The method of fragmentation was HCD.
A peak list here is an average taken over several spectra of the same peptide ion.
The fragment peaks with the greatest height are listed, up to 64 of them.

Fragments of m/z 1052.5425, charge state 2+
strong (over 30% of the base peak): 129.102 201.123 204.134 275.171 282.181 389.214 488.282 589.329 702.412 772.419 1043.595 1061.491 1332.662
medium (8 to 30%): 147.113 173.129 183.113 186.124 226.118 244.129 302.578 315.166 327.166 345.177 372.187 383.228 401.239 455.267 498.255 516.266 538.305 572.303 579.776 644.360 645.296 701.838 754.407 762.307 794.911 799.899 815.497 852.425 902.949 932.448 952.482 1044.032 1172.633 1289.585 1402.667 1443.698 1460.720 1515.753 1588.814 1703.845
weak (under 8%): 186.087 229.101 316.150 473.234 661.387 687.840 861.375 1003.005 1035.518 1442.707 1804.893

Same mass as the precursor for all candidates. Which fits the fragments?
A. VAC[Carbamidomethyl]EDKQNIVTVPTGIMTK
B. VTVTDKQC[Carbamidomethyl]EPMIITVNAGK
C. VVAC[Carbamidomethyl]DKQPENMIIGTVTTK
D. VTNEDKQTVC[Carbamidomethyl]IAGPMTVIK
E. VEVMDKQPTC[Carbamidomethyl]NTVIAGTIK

B - VTVTDKQC[Carbamidomethyl]EPMIITVNAGK.

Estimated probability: 99%
Fragment annotation:
y1-H2O	129.10
y1	147.11
a2	173.13
b2-H2O	183.11
NA internal	186.09
y2-H2O	186.12
b2	201.12
y2	204.13
PM internal	229.10
DK internal	244.13
y3	275.17
b3-H2O	282.18
TVN internal	315.17
VTD internal	316.15
TDK-H2O internal	327.17
TDK internal	345.18
y4-NH3	372.19
b4-H2O	383.23
y4	389.21
b4	401.24
PMII internal	455.27
TDKQ internal	473.23
y5	488.28
b5-H2O	498.26
b5	516.27
y6-NH3	572.30
b10++	579.78
y6	589.33
b6	644.36
b11++	645.30
b12++	701.84
y7	702.41
b7-H2O	754.41
b7	772.42
y14++	794.91
b14-H2O++	799.90
y8	815.50
y15++	852.43
y16++	902.95
b8	932.45
y17++	952.48
y18++	1003.01
y10	1043.60
precursor-NH3++	1044.03
b9	1061.49
y11	1172.63
b11	1289.59
y12	1332.66
b12	1402.67
y13-H2O	1442.71
y13-NH3	1443.70
y13	1460.72
b13	1515.75
y14	1588.81
y15	1703.85
y16	1804.89